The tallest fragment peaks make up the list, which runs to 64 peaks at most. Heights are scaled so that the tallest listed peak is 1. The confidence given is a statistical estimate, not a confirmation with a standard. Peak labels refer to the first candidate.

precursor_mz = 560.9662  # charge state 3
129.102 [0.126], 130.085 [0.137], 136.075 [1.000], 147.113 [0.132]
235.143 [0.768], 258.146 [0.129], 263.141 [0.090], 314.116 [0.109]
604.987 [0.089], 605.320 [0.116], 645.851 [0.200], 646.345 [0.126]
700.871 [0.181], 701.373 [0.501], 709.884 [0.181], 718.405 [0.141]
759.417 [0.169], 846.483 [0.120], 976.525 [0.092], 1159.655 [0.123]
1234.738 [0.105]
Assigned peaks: y1 at 147.113; y5 at 605.320; y6 at 718.405; y7 at 846.483; y10 at 1159.655; y11(2+) at 645.851; y12(2+) at 709.884; y13(2+) at 759.417; b2 at 263.141; y1-H2O at 129.102; y1-NH3 at 130.085; y2-H2O at 258.146; y6-NH3 at 701.373; y12-H2O(2+) at 700.871; a2 at 235.143; imm. Y at 136.075
Call: YVQMALEKLESIEK
Certainty: 50%
Next best: YVQMALEKLESLEK (confidence 50%)
These differ only by I and L, which have the same mass.
Neutral mass: 1679.877 Da

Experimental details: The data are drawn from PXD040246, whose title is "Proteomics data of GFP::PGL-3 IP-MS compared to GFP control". The sample under study is from Caenorhabditis elegans. Proteins were digested with trypsin. Data were collected with HCD fragmentation on Orbitrap Exploris 480.